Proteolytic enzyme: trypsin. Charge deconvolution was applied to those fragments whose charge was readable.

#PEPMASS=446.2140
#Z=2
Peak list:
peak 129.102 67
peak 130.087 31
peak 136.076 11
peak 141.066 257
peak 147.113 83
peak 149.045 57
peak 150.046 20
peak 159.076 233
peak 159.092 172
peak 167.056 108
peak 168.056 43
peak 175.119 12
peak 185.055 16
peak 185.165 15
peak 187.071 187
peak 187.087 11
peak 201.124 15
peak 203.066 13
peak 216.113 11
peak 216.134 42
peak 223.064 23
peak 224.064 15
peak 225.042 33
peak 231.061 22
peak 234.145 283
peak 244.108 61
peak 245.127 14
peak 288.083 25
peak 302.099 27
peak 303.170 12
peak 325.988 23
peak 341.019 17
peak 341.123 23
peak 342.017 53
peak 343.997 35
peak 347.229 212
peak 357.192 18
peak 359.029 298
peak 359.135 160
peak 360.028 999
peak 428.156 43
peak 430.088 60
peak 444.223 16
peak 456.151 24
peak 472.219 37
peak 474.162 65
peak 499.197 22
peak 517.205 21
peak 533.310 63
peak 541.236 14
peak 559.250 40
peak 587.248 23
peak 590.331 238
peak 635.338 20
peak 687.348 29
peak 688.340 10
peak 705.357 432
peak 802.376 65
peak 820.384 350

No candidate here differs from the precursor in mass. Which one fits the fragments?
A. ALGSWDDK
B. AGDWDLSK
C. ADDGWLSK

Best fit: C

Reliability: 99%
Ion assignments: 129.102 = y1-H2O, 130.087 = y1-NH3, 147.113 = y1, 159.076 = a2, 159.092 = imm. W, 187.071 = b2, 201.124 = LS internal, 203.066 = DD-CO internal, 216.113 = GW-CO internal, 216.134 = y2-H2O, 231.061 = DD internal, 234.145 = y2, 244.108 = GW internal, 288.083 = DDG internal, 302.099 = b3, 347.229 = y3, 357.192 = GWL internal, 359.135 = DGW internal, 444.223 = GWLS internal, 472.219 = DGWL internal, 474.162 = DDGW internal, 533.310 = y4, 590.331 = y5, 687.348 = y6-H2O, 705.357 = y6, 802.376 = y7-H2O, 820.384 = y7